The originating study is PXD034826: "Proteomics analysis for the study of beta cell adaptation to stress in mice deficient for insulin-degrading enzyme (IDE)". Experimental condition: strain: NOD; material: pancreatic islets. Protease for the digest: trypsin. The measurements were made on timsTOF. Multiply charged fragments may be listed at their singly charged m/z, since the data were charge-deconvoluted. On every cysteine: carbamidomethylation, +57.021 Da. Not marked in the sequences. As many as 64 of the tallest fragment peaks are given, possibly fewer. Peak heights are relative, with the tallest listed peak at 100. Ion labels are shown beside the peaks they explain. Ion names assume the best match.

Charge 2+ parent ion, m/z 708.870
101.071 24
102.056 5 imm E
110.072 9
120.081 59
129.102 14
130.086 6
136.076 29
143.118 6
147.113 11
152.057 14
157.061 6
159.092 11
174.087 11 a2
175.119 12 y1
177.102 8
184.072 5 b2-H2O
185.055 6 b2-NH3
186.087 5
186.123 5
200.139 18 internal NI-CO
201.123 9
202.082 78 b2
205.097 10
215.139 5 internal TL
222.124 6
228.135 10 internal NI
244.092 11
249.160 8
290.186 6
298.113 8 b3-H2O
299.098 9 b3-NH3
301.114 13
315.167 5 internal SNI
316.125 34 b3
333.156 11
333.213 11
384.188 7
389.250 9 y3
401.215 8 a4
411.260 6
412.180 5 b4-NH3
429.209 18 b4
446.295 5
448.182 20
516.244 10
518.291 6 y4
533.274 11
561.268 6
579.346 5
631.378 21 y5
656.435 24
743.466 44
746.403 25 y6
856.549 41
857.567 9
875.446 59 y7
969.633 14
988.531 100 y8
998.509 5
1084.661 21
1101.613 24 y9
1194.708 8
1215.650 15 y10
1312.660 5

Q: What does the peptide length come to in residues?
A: Peptide length = 12 residues.

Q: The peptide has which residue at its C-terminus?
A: Arginine, R.

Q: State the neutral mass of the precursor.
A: 1415.725 Da, from (m/z − 1.00728) × 2.

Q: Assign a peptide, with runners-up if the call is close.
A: NSNILEDLETLR
Conf.: 0.99

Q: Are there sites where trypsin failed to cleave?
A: There are none.

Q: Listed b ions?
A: b2, b3 and b4.

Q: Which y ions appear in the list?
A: y1, y3, y4, y5, y6, y7, y8, y9 and y10.

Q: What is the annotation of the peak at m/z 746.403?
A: m/z 746.403 = y6; the last 6 residues (DLETLR), charge 1+.